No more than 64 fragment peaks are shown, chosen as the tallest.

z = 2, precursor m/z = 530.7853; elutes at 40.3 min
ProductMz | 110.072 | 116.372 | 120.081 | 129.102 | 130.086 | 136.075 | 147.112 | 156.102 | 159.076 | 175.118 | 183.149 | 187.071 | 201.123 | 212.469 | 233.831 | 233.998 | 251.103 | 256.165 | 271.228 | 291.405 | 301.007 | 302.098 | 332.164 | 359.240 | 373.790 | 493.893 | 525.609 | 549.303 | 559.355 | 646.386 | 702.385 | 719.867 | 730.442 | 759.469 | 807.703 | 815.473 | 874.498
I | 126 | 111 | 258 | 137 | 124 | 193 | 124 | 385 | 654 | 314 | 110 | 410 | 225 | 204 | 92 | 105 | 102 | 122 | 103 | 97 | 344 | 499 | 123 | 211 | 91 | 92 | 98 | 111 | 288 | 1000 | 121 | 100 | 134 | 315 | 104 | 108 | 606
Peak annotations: 175.118 y1+; 359.240 y3+; 559.355 y4+; 646.386 y5+; 759.469 y6+; 874.498 y7+; 187.071 b2+; 302.098 b3+; 159.076 a2+; 201.123 internal LS
Suggested sequence: DADLSK(+72.02)ALR
Probability correct: 0.90
Elemental formula: C44H77N13O17 | Monoisotopic mass: 1059.5560 Da | Precursor error: +0.0 ppm | Protein match: Delta-1-pyrroline-5-carboxylate synthase (LOC113217263, A0A9C6UC60) | Precursor neutral mass: 1059.556 Da | Order taken from the database: D1-A2, A7-L8

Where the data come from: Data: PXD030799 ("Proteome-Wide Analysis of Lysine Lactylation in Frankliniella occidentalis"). The sample was prepared from Frankliniella sp. BIOUG14947-G11. Sample conditions: material: whole insect; extract: anti-lactyllysine immunoaffinity enrichment. Proteolysis was carried out with trypsin. Acquired on Q Exactive HF with HCD.